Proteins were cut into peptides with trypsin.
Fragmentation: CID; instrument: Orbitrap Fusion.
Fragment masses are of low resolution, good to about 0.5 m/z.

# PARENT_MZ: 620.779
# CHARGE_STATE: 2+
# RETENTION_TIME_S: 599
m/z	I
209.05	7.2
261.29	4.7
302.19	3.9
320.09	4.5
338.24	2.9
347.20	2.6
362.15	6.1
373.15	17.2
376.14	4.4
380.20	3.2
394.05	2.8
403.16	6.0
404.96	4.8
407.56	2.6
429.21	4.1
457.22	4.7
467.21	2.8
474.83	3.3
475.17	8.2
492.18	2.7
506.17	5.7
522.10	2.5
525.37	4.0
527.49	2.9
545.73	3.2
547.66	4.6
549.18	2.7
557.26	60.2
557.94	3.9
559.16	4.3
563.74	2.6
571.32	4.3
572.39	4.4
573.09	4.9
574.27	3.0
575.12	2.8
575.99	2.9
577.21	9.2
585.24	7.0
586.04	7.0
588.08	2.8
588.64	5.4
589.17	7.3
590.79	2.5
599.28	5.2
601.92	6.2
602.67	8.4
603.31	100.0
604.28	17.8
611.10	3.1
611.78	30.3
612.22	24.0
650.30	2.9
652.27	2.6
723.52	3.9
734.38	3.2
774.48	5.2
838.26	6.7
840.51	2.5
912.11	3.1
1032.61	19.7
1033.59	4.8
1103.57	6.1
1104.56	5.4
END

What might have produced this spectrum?
HAEEGQADVER
Confidence: confident, 99%
Not ruled out: none

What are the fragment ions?
parent-H2O(2+) 611.78
y9 1032.61
y5 589.17
b2 209.05
b8 838.26
y10 1103.57
y3 403.16
b5-H2O 506.17
y10 iso1 1104.56
y9 iso1 1033.59
b3-H2O 320.09
y5-H2O 571.32
b3 338.24
b4 467.21
b6 652.27

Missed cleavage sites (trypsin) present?
No.

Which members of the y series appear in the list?
y3, y5, y9 and y10.

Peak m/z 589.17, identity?
At m/z 589.17: y5, corresponding to the last 5 residues (ADVER), charge 1+.